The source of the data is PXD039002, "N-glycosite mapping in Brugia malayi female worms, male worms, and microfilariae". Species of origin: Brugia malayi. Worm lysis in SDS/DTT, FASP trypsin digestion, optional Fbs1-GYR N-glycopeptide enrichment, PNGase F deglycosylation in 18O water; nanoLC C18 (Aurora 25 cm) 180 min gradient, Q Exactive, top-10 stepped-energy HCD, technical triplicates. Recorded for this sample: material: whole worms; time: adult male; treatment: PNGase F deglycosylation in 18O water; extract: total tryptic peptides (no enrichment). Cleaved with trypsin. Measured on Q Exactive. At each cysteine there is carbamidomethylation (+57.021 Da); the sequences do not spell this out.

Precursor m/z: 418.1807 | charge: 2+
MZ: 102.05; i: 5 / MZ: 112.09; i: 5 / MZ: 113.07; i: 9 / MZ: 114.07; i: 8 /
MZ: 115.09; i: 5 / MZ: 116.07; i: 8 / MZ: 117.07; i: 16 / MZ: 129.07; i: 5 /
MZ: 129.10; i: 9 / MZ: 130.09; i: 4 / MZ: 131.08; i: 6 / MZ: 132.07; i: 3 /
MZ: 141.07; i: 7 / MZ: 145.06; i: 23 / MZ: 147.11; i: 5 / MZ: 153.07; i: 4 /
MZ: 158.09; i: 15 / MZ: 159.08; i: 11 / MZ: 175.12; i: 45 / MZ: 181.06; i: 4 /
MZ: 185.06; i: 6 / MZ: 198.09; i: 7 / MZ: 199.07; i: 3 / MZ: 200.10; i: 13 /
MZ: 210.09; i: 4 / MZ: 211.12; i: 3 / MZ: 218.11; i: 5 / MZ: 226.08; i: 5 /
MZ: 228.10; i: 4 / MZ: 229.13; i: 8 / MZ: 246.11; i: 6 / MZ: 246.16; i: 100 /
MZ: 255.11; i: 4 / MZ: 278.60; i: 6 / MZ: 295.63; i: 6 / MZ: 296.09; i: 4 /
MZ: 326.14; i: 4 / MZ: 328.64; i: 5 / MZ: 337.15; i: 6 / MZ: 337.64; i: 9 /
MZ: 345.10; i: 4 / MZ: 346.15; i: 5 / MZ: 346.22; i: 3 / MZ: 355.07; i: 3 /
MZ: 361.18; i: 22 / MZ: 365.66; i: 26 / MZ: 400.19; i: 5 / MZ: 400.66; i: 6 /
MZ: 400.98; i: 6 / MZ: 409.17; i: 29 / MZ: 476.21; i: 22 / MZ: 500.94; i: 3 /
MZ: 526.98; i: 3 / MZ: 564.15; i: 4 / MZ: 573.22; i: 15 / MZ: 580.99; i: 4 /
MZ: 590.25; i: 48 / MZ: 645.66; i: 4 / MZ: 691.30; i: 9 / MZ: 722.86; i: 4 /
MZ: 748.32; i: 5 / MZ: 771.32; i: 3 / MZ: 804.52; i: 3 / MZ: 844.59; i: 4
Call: SGTNDDAR [confident, 99%]
Calculated mass: 834.3468 Da; Mass error: +0.1 ppm; Matched intensity: 71%; Bond coverage: 7 of 7; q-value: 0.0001; Residues whose order the peaks leave open: none
Peak assignments: 112.09 R-17 immonium, 117.07 a2, 131.08 internal-GT-28, 141.07 internal-GT-18, 145.06 b2, 158.09 y1-17, 159.08 internal-GT, 175.12 y1, 218.11 a3, 228.10 b3-18, 229.13 y2-17, 246.11 b3, 246.16 y2, 295.63 y5(2+), 337.15 y6-18(2+), 337.64 y6-17(2+), 345.10 internal-NDD, 346.15 y6(2+), 361.18 y3, 365.66 y7-18(2+), 409.17 p-18(2+), 476.21 y4, 573.22 y5-17, 590.25 y5, 691.30 y6, 748.32 y7